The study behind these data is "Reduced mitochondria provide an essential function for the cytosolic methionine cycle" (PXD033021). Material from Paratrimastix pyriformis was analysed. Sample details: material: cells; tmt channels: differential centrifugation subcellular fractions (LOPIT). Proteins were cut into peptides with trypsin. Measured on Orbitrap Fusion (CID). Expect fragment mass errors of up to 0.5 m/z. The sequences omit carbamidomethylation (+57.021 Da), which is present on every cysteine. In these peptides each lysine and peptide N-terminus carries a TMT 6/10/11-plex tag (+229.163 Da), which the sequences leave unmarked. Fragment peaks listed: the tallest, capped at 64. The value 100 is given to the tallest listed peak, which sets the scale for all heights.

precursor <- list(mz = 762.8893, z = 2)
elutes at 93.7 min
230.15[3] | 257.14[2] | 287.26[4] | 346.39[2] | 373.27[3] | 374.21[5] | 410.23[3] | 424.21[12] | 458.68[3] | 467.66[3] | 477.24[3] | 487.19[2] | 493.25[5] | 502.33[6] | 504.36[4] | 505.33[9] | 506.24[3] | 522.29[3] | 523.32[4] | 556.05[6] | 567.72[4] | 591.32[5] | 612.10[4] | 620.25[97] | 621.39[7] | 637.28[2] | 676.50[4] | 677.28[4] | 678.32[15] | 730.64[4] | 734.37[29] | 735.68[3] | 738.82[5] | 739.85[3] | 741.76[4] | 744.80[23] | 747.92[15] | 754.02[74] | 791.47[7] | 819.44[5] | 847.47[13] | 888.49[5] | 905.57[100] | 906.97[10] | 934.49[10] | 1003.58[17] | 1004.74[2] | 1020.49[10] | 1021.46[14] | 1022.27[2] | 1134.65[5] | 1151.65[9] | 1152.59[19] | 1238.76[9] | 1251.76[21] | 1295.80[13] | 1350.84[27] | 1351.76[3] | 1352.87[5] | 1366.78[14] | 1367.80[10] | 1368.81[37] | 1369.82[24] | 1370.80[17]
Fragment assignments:
257.14	y2-NH3
287.26	b1
346.39	a2
373.27	y3
374.21	b2
477.24	a3
504.36	y4
505.33	b3
506.24	b3 M+1
591.32	y5
620.25	b4
621.39	b4 M+1
678.32	y6
734.37	b5
754.02	p-H2O^2
791.47	y7
819.44	a6
847.47	b6
888.49	y8-NH3
905.57	y8
934.49	b7
1003.58	y9-NH3 or b8-H2O
1020.49	y9
1021.46	b8
1022.27	b8 M+1
1151.65	y10
1152.59	b9
1238.76	y11
1251.76	b10
1350.84	b11
1351.76	b11 M+1
Interpretation: GSMDNISSMVVR (confidence 99%)
Modified residues: only the fixed ones | Calculated monoisotopic mass: 1523.7639 Da | Bonds covered: 11 of 11 | Source protein: PPM-type phosphatase domain-containing protein (PAPYR_430, A0ABQ8UVP2) | Location: 762-773 | Taxon: Paratrimastix pyriformis | Residues whose order the peaks leave open: none